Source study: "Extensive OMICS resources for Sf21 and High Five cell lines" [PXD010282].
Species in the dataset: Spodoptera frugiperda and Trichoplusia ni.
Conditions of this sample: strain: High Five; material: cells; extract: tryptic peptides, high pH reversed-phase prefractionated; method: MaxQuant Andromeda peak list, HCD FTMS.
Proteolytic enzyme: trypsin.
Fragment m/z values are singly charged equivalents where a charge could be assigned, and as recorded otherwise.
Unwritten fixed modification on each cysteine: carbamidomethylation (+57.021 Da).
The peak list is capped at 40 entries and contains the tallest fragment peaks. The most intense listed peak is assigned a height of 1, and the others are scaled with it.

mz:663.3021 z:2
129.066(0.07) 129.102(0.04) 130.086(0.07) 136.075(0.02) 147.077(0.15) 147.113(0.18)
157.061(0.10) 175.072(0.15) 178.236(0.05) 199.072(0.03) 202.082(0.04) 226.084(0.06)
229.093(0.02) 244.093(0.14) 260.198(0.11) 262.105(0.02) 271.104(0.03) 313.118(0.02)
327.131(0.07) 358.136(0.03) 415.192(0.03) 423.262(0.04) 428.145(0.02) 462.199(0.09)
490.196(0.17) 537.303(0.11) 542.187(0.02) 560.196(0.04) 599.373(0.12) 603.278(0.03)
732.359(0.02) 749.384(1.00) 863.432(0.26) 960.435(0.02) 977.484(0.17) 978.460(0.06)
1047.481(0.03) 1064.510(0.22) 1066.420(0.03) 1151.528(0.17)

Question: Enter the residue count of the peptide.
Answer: Number of residues: 12.

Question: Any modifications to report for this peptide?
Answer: The answer is no.

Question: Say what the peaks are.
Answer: {"y1": 147.11, "y2": 260.20, "y3": 423.26, "y4": 537.30, "y6": 749.38, "y7": 863.43, "y8": 977.48, "y9": 1064.51, "y10": 1151.53, "b2": 175.07, "b3": 262.11, "b10": 1066.42, "y1-H2O": 129.10, "y1-NH3": 130.09, "y6-NH3": 732.36, "y8-NH3": 960.44, "y9-NH3": 1047.48, "b2-H2O": 157.06, "b3-H2O": 244.09, "b6-NH3": 560.20, "a2": 147.08, "int SN": 202.08, "int NN": 229.09, "int NPD": 327.13, "int PDNY": 490.20, "int PDNYI": 603.28, "imm(Y)": 136.08}

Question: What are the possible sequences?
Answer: SSSSNNPDNYIK
How sure: 99%

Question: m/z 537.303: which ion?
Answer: The ion y4 gives the peak at m/z 537.303; it corresponds to the last 4 residues (NYIK), charge 1+.

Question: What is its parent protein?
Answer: Serine/arginine repetitive matrix protein 1-like (LOC113503657, A0A7E5WMZ1, Trichoplusia ni), residues 107 to 118.